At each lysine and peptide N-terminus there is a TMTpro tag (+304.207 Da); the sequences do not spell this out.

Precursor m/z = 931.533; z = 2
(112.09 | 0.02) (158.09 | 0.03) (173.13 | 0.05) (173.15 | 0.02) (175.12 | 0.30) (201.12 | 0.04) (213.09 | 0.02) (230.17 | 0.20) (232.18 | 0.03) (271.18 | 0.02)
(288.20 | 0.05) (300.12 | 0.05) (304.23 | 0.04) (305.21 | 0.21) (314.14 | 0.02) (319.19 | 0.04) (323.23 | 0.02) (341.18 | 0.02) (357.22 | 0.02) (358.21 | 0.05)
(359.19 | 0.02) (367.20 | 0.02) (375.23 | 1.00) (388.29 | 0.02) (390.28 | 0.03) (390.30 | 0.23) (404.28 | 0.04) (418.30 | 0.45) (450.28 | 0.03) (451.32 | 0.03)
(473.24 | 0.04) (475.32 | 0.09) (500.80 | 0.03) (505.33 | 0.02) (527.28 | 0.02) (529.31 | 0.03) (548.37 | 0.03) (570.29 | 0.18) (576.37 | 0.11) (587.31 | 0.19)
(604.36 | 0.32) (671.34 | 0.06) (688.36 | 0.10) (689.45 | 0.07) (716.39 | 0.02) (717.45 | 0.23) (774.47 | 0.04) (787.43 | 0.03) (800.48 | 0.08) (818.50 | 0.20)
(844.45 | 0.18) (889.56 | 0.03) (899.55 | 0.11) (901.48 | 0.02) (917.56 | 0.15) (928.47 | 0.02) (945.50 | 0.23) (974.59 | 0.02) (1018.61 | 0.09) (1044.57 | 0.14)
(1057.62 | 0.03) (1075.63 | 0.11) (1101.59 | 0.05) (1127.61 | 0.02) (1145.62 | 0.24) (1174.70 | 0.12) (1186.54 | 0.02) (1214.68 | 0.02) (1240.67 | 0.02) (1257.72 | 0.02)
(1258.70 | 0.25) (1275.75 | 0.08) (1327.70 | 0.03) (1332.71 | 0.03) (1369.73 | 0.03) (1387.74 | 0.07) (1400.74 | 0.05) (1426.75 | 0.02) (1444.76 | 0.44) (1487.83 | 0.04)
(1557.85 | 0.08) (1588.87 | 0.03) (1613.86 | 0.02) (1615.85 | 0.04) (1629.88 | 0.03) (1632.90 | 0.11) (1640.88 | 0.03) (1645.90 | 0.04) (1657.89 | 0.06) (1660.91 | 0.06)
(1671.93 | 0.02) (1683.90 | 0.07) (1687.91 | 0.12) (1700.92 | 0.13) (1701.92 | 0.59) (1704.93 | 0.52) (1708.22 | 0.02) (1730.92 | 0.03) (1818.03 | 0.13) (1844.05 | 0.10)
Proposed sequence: LGELTVTGVTPDSLR
ID confidence: 99%
Calculated monoisotopic mass: 1861.0481 Da
Cleavages seen: 13 of 14
Order not shown by the fragments: P11-D12
Explained peaks:
175.12: y1
288.20: y2
375.23: y3
587.31: y5
688.36: y6
787.43: y7
844.45: y8
945.50: y9
1044.57: y10
1145.62: y11
1258.70: y12
1387.74: y13
1444.76: y14
418.30: b1
475.32: b2
604.36: b3
717.45: b4
818.50: b5
917.56: b6
1018.61: b7
1075.63: b8
1174.70: b9
1275.75: b10
1487.83: b12
158.09: y1-NH3
271.18: y2-NH3
357.22: y3-H2O
358.21: y3-NH3
473.24: y4-NH3
570.29: y5-NH3
671.34: y6-NH3
928.47: y9-NH3
1127.61: y11-H2O
1369.73: y13-H2O
1426.75: y14-H2O
800.48: b5-H2O
899.55: b6-H2O
1057.62: b8-H2O
390.30: a1
576.37: a3
689.45: a4
889.56: a6
173.13: internal TV-CO
201.12: internal TV
213.09: internal PD
300.12: internal PDS
314.14: internal TPD
112.09: R-NH3 immonium
305.21: whole tag

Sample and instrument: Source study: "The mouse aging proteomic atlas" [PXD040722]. Species: Mus musculus. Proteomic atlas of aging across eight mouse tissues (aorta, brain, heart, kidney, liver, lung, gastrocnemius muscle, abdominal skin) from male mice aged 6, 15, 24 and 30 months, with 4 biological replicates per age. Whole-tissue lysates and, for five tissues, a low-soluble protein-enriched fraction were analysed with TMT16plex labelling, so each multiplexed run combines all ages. Experimental condition: strain: C57BL/6J; genotype: wild type; mixed in run: ages 6, 15, 24 and 30 months. Protease used: trypsin. Which instrument? Orbitrap Fusion Lumos.